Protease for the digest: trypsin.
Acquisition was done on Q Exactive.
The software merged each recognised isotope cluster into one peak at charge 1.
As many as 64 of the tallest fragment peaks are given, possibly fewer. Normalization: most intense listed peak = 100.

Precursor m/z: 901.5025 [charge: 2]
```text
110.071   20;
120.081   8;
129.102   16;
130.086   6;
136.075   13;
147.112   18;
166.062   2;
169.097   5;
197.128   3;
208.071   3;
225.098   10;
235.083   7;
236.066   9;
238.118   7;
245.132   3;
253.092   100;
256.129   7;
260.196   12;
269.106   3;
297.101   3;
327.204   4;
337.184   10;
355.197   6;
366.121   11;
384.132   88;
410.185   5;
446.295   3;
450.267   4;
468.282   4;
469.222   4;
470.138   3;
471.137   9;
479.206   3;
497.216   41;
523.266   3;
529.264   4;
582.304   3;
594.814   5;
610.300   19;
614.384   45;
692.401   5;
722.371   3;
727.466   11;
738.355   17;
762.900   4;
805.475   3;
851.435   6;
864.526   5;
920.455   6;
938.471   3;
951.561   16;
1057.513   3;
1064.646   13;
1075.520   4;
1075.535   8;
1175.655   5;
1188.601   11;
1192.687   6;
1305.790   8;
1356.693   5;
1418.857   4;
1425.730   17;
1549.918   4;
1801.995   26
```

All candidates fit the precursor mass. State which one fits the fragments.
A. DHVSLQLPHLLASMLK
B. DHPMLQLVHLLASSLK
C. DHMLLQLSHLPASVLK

It is C, DHMLLQLSHLPASVLK. Number of matched b and y ions: 4 for A, 4 for B and 24 for C.

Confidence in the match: 99%
Peaks accounted for:
147.112 → y1
260.196 → y2
446.295 → y4
614.384 → y6
727.466 → y7
864.526 → y8
951.561 → y9
1064.646 → y10
1192.687 → y11
1305.790 → y12
1418.857 → y13
1549.918 → y14
253.092 → b2
384.132 → b3
497.216 → b4
610.300 → b5
738.355 → b6
851.435 → b7
938.471 → b8
1075.535 → b9
1188.601 → b10
594.814 → b10 2+
1356.693 → b12
722.371 → b13 2+
129.102 → y1-H2O
130.086 → y1-NH3
235.083 → b2-H2O
366.121 → b3-H2O
479.206 → b4-H2O
920.455 → b8-H2O
1057.513 → b9-H2O
529.264 → b9-H2O 2+
1425.730 → b13-H2O
762.900 → b14-H2O 2+
225.098 → a2
469.222 → a4
582.304 → a5
1801.995 → precursor
169.097 → int. PA
238.118 → int. PAS-H2O
245.132 → int. ML
256.129 → int. PAS
269.106 → int. HM
355.197 → int. PASV
468.282 → int. PASVL
110.071 → imm H